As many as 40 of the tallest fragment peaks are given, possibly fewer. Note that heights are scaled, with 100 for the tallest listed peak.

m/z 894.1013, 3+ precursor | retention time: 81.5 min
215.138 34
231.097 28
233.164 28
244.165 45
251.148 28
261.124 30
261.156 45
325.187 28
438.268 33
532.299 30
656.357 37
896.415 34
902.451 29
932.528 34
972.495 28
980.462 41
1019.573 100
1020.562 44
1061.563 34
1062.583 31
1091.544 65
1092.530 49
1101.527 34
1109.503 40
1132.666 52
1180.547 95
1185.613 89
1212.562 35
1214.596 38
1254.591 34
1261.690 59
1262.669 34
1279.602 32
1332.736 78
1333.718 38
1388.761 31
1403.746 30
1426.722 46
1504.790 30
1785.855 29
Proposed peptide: YPITEYQPVYFVAENFEDAKEK
Confidence: 90%
Mods: none
Molecular formula: C126H178N26O39
Monoisotopic mass: 2679.2744 Da
Precursor mass error: +2.8 ppm
Neutral mass: 2679.282 Da
Order not fixed by the main ion series: Y1-P2, I3-Q7, P8-V9, N15-K22
Identified fragments: 261.124 = b2, 325.187 = internal QPV, 980.462 = y8, 1091.544 = b9, 1109.503 = y9, 1180.547 = y10, 1254.591 = b10, 1279.602 = y11, 1785.855 = y15

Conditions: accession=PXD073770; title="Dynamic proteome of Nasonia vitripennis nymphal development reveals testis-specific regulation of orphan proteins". Derived from Nasonia vitripennis. The proteins had been digested by trypsin. For these measurements the instrument was Q Exactive HF.